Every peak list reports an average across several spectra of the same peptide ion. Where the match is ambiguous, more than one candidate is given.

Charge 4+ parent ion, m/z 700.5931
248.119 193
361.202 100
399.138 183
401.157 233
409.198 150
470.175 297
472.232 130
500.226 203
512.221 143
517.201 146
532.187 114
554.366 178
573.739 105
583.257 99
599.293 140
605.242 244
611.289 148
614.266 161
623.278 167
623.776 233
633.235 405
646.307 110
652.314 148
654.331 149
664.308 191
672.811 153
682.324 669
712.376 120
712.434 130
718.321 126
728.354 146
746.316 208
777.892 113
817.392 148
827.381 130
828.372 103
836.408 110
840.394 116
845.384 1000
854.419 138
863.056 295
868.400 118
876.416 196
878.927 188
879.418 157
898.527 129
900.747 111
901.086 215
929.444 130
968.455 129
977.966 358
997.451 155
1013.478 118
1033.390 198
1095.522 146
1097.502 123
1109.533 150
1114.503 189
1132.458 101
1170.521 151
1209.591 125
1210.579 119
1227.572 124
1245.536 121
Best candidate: VLTC(+57.02)HAYPTSDVVIETHKEEELTGA, probability 99%
PTMs: carbamidomethylation on C4 | Organism: Zea mays | Stretches of unproven order: T3-H5, S10-D11, V13-E15, K18-E21, T23-A25
Fragment assignments: y3 +TGA at 248.119, y4 +L at 361.202, y8 at 876.416, y9 +H at 1013.478, y10 +T at 1114.503, y13^2 +VIE at 728.354, y14^2 +V at 777.892, y16^2 +SD at 878.927, y17^2 +T at 929.444, y18^2 +P at 977.966, y18^3 at 652.314, y23^3 at 863.056, y24^3 +L at 900.747, b5 at 611.289, b6 +A at 682.324, b7 +Y at 845.384, b11 at 1245.536, b11^2 at 623.278, b12^2 +V at 672.811, y5-H2O at 472.232, y10-NH3 at 1097.502, b6-H2O at 664.308, b7-H2O at 827.381, b11-H2O^2 at 614.266, a6 at 654.331, a7 at 817.392, int(TC(+57.02)H) at 399.138, int(PTSD) at 401.157, int(TC(+57.02)HA) at 470.175, int(PTSDV) at 500.226, int(LTC(+57.02)H) at 512.221, int(C(+57.02)HAY) at 532.187, int(PTSDVV) at 599.293, b11^2 iso1 at 623.776, b7-H2O iso1 at 828.372, y16^2 iso1 at 879.418, y24^3 iso1 at 901.086

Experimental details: Species of origin: Zea mays. The fragments were produced by CID.